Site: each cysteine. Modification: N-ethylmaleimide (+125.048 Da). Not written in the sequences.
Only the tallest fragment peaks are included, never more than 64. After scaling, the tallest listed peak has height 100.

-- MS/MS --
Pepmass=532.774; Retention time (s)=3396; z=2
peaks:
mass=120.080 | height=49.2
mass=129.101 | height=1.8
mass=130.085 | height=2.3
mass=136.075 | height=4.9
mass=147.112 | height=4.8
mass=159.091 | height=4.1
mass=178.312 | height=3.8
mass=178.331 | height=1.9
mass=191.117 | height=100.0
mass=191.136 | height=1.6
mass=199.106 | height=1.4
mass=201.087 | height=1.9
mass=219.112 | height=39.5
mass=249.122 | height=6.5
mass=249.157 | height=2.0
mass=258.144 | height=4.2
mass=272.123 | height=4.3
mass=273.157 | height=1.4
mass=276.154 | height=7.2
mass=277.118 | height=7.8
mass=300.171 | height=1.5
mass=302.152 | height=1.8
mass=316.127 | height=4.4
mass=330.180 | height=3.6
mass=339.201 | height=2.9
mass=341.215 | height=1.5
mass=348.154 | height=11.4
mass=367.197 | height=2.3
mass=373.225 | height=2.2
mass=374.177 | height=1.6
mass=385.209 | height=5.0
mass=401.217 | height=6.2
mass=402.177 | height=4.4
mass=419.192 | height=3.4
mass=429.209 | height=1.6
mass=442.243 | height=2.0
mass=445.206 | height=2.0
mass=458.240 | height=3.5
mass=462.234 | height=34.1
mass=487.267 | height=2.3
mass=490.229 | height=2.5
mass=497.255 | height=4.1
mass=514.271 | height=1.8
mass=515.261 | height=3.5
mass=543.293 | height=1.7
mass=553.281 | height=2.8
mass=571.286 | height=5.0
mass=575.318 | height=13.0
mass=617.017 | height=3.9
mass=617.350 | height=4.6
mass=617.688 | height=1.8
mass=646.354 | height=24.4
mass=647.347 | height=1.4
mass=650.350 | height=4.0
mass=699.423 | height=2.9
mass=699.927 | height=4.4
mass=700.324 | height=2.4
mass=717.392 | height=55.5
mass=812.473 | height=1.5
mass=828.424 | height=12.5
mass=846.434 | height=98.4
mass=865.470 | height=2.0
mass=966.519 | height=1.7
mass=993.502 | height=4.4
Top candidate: AFEAAIWEK
Assignment confidence: confident, 99%
Molecular formula: C51H73N11O14; Theoretical neutral mass: 1063.5338 Da; Matched intensity: 84%; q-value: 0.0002; Precursor neutral mass: 1063.533 Da
Assignments: 120.08: imm. F; 129.10: y1-18; 130.09: y1-17; 147.11: y1; 159.09: imm. W; 191.12: a2; 201.09: EA internal; 219.11: b2; 249.12: FE-28 internal; 258.14: y2-18; 272.12: EAA internal; 276.15: y2; 277.12: FE internal; 300.17: IW internal; 316.13: WE internal; 348.15: b3; 385.21: EAAI internal; 419.19: b4; 429.21: IWE internal; 442.24: AAIW internal; 445.21: y3-17; 462.23: y3; 490.23: b5; 497.26: y8^2; 575.32: y4; 646.35: y5; 717.39: y6; 828.42: y7-18; 846.43: y7; 993.50: y8

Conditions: Species in the dataset: Yarrowia lipolytica and Rhodotorula toruloides. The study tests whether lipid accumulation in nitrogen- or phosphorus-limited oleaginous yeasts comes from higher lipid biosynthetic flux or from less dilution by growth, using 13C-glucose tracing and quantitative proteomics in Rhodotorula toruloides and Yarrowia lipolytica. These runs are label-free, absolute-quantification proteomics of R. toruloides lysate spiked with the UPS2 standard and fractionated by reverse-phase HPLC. Sample conditions: strain: IFO0880; material: cells; method: label-free data-dependent acquisition, Orbitrap Fusion Lumos. The protease used was trypsin. Note that fragmentation was by HCD.